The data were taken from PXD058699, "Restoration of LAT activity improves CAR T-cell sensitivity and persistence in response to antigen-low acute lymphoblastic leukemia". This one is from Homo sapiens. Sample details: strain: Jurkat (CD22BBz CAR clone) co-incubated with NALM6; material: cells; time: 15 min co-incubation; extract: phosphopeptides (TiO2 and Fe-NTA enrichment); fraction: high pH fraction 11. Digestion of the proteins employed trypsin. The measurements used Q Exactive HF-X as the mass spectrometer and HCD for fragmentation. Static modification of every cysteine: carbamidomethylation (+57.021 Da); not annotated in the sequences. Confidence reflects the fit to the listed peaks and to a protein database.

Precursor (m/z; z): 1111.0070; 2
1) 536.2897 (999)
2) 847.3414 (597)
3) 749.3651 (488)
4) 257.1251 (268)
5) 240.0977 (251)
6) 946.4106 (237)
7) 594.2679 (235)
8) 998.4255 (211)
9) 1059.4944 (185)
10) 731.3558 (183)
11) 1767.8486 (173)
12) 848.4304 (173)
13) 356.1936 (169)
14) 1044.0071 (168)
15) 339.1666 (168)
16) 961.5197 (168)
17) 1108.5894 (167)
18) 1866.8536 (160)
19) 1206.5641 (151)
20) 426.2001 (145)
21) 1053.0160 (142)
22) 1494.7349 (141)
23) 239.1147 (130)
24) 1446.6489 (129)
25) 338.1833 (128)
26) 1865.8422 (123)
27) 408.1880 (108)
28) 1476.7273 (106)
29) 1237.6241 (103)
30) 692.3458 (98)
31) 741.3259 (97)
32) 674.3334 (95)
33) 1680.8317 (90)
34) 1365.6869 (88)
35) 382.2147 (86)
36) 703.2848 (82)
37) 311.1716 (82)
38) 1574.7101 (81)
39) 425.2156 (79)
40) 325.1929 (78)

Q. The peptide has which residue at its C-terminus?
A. Arginine [R].

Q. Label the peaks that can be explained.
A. 239.1147 is b2-H2O | 240.0977 is b2-NH3 | 257.1251 is b2 | 325.1929 is y3 | 338.1833 is b3-H2O | 339.1666 is b3-NH3 | 356.1936 is b3 | 382.2147 is y4 | 425.2156 is b4-H2O | 426.2001 is b4-NH3 | 536.2897 is y6 | 692.3458 is y8-H3PO4 | 703.2848 is y7 | 741.3259 is b6-NH3 | 749.3651 is y9-H3PO4 | 847.3414 is y9 | 848.4304 is y10-H3PO4 | 946.4106 is y10 | 961.5197 is y11-H3PO4 | 998.4255 is b8-NH3 | 1059.4944 is y11 | 1108.5894 is y12-H3PO4 | 1206.5641 is y12 | 1237.6241 is y13-H3PO4 | 1365.6869 is y14-H3PO4 | 1446.6489 is y14-NH3 | 1494.7349 is y15-H3PO4 | 1574.7101 is y15-H2O | 1767.8486 is y17-H3PO4

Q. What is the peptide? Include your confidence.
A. QQVSWEQEFLVGSS(+79.97)PGGSGR(+6.02) - 98%

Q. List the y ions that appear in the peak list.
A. y3, y4, y6, y7, y9, y10, y11 and y12.

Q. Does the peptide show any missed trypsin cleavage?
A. No.

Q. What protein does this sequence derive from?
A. Spindlin interactor and repressor of chromatin-binding protein (SPINDOC, Q9BUA3), residues 69 to 88.